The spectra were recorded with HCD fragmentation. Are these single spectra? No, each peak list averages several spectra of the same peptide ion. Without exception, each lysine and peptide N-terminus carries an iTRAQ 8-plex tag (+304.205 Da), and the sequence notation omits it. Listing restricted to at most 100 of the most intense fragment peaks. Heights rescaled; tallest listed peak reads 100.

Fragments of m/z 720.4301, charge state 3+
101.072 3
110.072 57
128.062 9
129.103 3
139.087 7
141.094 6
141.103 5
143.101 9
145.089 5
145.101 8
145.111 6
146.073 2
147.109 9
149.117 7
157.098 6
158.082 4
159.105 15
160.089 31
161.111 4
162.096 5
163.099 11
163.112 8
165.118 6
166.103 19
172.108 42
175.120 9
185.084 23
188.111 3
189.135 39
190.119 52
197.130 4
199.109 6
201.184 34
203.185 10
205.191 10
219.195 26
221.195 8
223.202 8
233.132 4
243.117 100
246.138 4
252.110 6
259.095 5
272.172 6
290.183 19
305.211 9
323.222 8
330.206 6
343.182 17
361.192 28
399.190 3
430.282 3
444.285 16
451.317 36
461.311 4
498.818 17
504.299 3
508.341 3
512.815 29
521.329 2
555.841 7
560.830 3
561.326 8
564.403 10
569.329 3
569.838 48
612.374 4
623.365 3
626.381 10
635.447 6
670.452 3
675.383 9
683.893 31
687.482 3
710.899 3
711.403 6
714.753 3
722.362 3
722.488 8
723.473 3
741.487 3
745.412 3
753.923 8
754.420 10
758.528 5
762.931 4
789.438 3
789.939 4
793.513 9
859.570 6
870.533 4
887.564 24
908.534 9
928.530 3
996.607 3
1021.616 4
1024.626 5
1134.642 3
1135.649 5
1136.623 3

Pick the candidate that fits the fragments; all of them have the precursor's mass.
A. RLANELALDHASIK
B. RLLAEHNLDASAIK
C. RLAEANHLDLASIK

Option B: RLLAEHNLDASAIK. Matched b and y fragment ions: 6 for A, 19 for B and 5 for C.

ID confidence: confident
Assigned peaks: imm H 110.072; tag ion 305.211; b5(2+) 444.285; y1 451.317; b1 461.311; b6-NH3(2+) 504.299; b6(2+) 512.815; b7-H2O(2+) 560.830; b7-NH3(2+) 561.326; y2 564.403; b7(2+) 569.838; b8(2+) 626.381; y3 635.447; b3-NH3 670.452; b9-NH3(2+) 675.383; b9(2+) 683.893; b3 687.482; b10-NH3(2+) 710.899; parent-NH3(3+) 714.753; y4 722.488; b4-NH3 741.487; b11-H2O(2+) 753.923; b11-NH3(2+) 754.420; b4 758.528; b11(2+) 762.931; b12-H2O(2+) 789.438; b12-NH3(2+) 789.939; y5 793.513; a5 859.570; b5-NH3 870.533; b5 887.564; y6 908.534; y7 1021.616; b6 1024.626; y8 1135.649